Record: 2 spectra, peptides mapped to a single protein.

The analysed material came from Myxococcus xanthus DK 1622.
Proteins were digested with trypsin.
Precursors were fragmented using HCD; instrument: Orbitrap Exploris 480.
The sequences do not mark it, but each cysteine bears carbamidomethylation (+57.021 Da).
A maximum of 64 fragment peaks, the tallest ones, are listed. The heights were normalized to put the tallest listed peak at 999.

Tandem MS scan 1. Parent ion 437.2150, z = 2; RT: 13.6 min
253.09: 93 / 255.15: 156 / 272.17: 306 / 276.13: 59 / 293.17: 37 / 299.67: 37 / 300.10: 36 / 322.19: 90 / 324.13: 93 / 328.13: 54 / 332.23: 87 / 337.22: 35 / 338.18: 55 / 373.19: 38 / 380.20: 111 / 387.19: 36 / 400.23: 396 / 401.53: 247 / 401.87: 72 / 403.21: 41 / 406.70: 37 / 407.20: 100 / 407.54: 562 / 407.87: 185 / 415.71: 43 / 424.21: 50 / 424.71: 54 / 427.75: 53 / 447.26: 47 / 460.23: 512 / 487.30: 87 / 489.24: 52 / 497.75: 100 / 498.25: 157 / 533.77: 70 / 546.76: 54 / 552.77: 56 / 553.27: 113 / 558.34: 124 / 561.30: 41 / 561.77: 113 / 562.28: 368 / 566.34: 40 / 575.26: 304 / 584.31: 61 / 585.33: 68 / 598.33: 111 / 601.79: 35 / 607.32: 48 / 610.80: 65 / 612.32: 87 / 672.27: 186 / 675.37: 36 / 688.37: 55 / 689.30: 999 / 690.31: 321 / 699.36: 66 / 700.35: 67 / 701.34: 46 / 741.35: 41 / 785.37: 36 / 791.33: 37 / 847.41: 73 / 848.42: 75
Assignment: ALNDGMPR, 99%
Identified fragments: y2 at 272.17; y3 at 403.21; y4 at 460.23; y5 at 575.26; y6 at 689.30; y2-NH3 at 255.15; y6-NH3 at 672.27; y7-NH3 at 785.37

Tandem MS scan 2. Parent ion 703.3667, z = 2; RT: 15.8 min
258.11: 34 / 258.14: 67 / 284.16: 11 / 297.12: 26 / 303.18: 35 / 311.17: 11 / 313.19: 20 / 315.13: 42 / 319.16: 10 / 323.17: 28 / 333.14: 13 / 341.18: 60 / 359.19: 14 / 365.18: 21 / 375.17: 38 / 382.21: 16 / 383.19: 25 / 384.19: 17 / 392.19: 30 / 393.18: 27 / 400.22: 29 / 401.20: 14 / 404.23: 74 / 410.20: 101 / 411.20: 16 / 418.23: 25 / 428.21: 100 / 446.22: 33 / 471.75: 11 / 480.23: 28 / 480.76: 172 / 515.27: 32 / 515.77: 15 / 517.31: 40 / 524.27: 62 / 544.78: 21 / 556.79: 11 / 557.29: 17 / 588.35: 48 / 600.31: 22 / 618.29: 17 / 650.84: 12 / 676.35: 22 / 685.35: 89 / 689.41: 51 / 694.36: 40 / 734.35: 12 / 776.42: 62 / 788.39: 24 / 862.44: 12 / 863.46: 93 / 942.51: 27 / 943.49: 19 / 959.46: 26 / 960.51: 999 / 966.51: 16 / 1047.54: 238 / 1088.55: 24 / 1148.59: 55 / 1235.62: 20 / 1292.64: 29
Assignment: LGSTSPSSTALTAGR, 99%
Identified fragments: y3 at 303.18; y4 at 404.23; y5 at 517.31; y6 at 588.35; y8 at 776.42; y9 at 863.46; y10 at 960.51; y10++ at 480.76; y11 at 1047.54; y11++ at 524.27; y12 at 1148.59; y13 at 1235.62; y14 at 1292.64; b3 at 258.14; b4 at 359.19; b5 at 446.22; y10-H2O at 942.51; y10-NH3 at 943.49; y10-H2O++ at 471.75; y11-H2O++ at 515.27; y11-NH3++ at 515.77; b4-H2O at 341.18; b5-H2O at 428.21; a5 at 418.23; precursor-H2O++ at 694.36; internal GSTS at 333.14; internal PSSTAL at 557.29

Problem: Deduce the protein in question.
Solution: Vegetative protein (MXAN_2650, Q1D904).

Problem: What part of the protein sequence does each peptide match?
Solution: ALNDGMPR (35-42), LGSTSPSSTALTAGR (43-57).

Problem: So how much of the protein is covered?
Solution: Residues covered: 23; residues in the protein: 111; coverage: 21%.